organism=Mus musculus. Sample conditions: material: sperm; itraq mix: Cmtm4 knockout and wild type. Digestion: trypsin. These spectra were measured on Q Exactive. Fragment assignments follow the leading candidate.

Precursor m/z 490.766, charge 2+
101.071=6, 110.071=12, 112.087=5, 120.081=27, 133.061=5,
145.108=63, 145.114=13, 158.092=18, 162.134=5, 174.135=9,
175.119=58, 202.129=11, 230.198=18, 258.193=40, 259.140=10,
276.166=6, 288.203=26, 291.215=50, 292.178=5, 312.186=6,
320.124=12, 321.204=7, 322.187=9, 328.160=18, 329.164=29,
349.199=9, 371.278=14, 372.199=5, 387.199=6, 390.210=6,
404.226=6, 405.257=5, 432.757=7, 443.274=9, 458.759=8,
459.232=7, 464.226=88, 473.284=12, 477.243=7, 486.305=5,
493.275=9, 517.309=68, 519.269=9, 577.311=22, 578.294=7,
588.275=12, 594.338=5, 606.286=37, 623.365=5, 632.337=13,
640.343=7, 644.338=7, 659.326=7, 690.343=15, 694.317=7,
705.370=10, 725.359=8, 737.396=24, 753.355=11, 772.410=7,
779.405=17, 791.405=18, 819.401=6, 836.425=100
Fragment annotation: {"imm Q": 101.071, "imm R-NH3": 112.087, "imm F": 120.081, "whole tag": 145.108, "y1-NH3": 158.092, "a1": 174.135, "y1": 175.119, "b1": 202.129, "y2-NH3": 259.140, "y2": 276.166, "a2": 321.204, "b2": 349.199, "y3-NH3": 387.199, "y6(2+)": 390.210, "y3": 404.226, "b3": 464.226, "y4": 517.309, "b4": 577.311, "y5": 632.337, "b5": 705.370, "y6": 779.405}
Proposed sequence: [iTRAQ4plex]-GFDIQTR
Posterior probability: 99%
Next best: none close
Mods: an iTRAQ 4-plex tag on the N-terminus; Elemental formula: C40[13C]3H69N12[15N]O13; Bond coverage: 6 of 6; Source protein: Beta-galactosidase-1-like protein 3 (Glb1l3, A2RSQ1); Residues: 618-624; Taxon: Mus musculus